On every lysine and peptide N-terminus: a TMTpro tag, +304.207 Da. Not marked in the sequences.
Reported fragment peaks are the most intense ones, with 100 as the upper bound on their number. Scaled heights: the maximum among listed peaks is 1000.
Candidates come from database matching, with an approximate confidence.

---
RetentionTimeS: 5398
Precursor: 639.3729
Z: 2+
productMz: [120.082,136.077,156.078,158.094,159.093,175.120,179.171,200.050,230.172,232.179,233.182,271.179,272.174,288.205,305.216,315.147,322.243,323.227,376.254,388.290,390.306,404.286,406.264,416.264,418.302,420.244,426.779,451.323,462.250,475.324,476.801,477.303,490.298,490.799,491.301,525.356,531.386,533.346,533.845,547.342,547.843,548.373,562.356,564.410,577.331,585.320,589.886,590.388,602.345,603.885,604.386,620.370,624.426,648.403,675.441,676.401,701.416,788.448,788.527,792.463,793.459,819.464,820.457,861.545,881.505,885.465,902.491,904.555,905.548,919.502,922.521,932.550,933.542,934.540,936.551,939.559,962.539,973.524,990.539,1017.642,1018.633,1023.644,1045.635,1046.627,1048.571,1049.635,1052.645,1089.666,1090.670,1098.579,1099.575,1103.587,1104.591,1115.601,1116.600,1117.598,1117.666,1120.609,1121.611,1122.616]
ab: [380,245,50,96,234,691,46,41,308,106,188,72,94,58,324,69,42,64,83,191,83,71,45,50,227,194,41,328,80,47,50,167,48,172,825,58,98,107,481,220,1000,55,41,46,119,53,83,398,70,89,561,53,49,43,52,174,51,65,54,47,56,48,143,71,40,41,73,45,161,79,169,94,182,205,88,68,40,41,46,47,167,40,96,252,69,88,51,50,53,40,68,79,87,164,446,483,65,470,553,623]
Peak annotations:
175.120,y(1)
288.205,y(2)
416.264,y(4)
602.345,y(5)
701.416,y(6)
788.448,y(7)
902.491,y(8)
376.254,b(1)
490.298,b(2)
577.331,b(3)
676.401,b(4)
919.502,b(6)
990.539,b(7)
158.094,y(1)-NH3
271.179,y(2)-NH3
585.320,y(5)-NH3
885.465,y(8)-NH3
648.403,a(4)
962.539,a(7)
159.093,W immonium
305.216,whole tag
Leading candidate: ANSVWGALR 0.90
Mods: only the fixed ones; Formula: C51[13C]7H93N15[15N]2O15; Calculated mass: 1276.7213 Da; Precursor error: +7.8 ppm; Share of listed intensity explained: 16%; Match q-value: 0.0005; Organism: Mus musculus; Measured neutral mass: 1276.731 Da

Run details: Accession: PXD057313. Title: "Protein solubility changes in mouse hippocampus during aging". The origin of the sample is Mus musculus. Conditions of this sample: run type: fraction series; material: hippocampus; fraction: 9. The proteins were cleaved with trypsin. How were the spectra acquired? On Orbitrap Exploris 480, using HCD.